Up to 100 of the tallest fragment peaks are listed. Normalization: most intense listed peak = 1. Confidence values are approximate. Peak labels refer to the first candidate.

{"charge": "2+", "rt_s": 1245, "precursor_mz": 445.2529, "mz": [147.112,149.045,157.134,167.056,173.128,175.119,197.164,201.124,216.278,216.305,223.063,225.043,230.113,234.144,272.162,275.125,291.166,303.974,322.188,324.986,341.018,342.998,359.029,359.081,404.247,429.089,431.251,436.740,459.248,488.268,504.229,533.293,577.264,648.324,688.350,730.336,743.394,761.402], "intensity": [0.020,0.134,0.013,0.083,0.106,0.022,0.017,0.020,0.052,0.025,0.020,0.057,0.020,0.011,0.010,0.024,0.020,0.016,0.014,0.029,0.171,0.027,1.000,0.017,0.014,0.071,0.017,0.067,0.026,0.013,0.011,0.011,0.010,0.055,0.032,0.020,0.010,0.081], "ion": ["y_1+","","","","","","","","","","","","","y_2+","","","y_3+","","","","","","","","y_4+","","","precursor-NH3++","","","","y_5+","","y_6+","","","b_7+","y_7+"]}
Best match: KLDELGSK (prob. 90%)
PTMs: none; Chemical formula: C38H68N10O14; Share of listed intensity explained: 12%; Measured neutral mass: 888.491 Da

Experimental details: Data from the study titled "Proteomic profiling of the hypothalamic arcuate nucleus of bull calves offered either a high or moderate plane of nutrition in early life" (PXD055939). This one is from Bos taurus. Sample details: material: hypothalamic arcuate nucleus. The peptides come from proteins digested with trypsin. The instrument in this experiment was Q Exactive HF; ions were fragmented by HCD.